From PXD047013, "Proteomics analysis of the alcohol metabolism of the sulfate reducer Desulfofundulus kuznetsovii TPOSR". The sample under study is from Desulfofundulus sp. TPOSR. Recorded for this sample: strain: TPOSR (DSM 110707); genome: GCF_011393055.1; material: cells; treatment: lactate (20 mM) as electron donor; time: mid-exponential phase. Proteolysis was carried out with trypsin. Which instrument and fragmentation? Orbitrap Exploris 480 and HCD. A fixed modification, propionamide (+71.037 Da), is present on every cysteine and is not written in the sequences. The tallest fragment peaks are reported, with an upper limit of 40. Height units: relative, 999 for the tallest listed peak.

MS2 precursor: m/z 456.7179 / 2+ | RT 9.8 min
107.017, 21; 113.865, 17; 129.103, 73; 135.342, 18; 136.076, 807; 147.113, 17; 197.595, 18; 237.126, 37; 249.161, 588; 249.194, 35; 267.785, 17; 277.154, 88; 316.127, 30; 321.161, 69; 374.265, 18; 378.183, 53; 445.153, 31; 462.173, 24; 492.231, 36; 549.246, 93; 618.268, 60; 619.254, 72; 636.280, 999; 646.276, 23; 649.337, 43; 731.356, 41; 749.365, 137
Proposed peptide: YLSGNGCK (99%)
Modified residues: only the fixed ones
Molecular formula: C38H61N11O13S
Monoisotopic mass: 911.4171 Da
Precursor mass error: +4.5 ppm
Matched intensity: 91%
Bonds covered: 7 of 7
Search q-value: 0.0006
Protein match: DRTGG domain-containing protein (SAMN02745219_01242, A0A1M6EMC6)
Precursor neutral mass: 911.421 Da
Stretches of unproven order: none
Ions assigned:
107.017, 21 [none]; 113.865, 17 [none]; 129.103, 73 [y1-H2O]; 135.342, 18 [none]; 136.076, 807 [immonium Y]; 147.113, 17 [y1]; 197.595, 18 [none]; 237.126, 37 [none]; 249.161, 588 [a2]; 249.194, 35 [none]; 267.785, 17 [none]; 277.154, 88 [b2]; 316.127, 30 [SGNG internal]; 321.161, 69 [y2]; 374.265, 18 [none]; 378.183, 53 [y3]; 445.153, 31 [none]; 462.173, 24 [none]; 492.231, 36 [y4]; 549.246, 93 [y5]; 618.268, 60 [y6-H2O]; 619.254, 72 [y6-NH3]; 636.280, 999 [y6]; 646.276, 23 [none]; 649.337, 43 [none]; 731.356, 41 [y7-H2O]; 749.365, 137 [y7]